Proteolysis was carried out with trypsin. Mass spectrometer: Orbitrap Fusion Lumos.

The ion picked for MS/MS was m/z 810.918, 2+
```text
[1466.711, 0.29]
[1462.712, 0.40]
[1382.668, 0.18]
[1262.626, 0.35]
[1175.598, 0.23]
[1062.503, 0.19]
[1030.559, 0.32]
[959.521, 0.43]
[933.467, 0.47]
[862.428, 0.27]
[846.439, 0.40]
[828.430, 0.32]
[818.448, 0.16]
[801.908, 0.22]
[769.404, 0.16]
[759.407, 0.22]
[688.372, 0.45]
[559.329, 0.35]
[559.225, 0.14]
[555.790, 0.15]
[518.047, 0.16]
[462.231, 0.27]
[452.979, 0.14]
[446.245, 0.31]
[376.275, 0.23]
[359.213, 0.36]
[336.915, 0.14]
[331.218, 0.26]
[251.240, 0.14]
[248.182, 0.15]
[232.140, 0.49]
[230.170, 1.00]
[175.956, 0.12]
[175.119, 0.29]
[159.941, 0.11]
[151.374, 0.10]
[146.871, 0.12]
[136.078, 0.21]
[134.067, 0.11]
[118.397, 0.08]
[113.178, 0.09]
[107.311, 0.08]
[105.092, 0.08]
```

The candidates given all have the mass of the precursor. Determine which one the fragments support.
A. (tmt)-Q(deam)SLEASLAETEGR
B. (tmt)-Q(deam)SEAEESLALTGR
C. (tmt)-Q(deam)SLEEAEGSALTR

Select A ((tmt)-Q(deam)SLEASLAETEGR). Number of matched b and y ions: 16 for A, 6 for B and 9 for C.

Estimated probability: 0.99
Peak identities:
ion	m/z
cleaved tag	230.170
y2	232.140
y9	933.467
b4	688.372
b7	959.521
b6	846.439
b1	359.213
y12	1262.626
b3	559.329
b8	1030.559
b6-H2O	828.430
b2	446.245
y1	175.119
y8	862.428
y4	462.231
a1	331.218
y11	1175.598
prec-H2O^2	801.908
b5	759.407
y10	1062.503
a6	818.448